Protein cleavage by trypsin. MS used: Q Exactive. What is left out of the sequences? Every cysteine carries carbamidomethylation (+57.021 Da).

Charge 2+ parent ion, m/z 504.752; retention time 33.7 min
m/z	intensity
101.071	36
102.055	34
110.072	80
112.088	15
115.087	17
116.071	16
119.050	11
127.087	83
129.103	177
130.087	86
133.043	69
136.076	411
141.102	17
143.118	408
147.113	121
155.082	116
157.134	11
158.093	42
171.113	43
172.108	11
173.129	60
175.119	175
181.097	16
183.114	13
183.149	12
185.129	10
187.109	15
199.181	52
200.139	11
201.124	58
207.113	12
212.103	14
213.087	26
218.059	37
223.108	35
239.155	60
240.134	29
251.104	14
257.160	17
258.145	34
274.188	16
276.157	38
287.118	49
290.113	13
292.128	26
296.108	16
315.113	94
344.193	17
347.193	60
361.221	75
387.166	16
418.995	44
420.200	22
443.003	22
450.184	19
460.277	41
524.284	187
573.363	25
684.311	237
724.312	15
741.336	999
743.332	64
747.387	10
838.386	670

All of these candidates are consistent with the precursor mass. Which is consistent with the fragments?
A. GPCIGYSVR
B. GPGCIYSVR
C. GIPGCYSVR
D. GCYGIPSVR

GIPGCYSVR (C). Ion types: b and y; matched: 6 for A, 6 for B, 8 for C and 4 for D.

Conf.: 0.99
Peak identities:
175.119	y1
274.188	y2
361.221	y3
524.284	y4
684.311	y5
741.336	y6
838.386	y7
171.113	b2
158.093	y1-NH3
257.160	y2-NH3
344.193	y3-NH3
724.312	y6-NH3
143.118	a2
127.087	internal PG-CO
155.082	internal PG
187.109	internal SV
218.059	internal GC
223.108	internal YS-CO
251.104	internal YS
315.113	internal PGC
112.088	immonium R-NH3
133.043	immonium C(cam)
136.076	immonium Y